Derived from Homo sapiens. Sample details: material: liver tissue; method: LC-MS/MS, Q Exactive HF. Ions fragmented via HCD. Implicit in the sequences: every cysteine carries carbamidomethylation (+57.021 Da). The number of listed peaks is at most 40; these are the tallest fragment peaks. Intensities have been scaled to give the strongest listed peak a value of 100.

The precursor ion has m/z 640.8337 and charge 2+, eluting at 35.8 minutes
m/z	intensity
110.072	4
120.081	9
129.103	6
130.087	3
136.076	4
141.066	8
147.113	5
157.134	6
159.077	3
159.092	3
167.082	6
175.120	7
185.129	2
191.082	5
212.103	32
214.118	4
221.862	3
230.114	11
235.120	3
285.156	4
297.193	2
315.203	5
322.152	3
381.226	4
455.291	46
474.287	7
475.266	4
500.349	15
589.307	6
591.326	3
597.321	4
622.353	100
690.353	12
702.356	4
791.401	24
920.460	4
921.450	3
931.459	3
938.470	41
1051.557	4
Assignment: GTAIFTTNGATAR
Conf.: very high, 99%
PTMs: none
Chemical formula: C54H89N17O19
Calculated mass: 1279.6521 Da
Intensity explained: 42%
Order taken from the database: G1-T2, G9-A12
Interpreted peaks: 120.081: immonium F | 141.066: b(2)-H2O | 157.134: internal-AI-CO | 159.077: b(2) | 175.120: y(1) | 185.129: internal-AI | 212.103: b(3)-H2O | 230.114: b(3) | 475.266: y(5) | 589.307: y(6) | 690.353: y(7) | 791.401: y(8) | 920.460: y(9)-H2O | 921.450: y(9)-NH3 | 938.470: y(9) | 1051.557: y(10)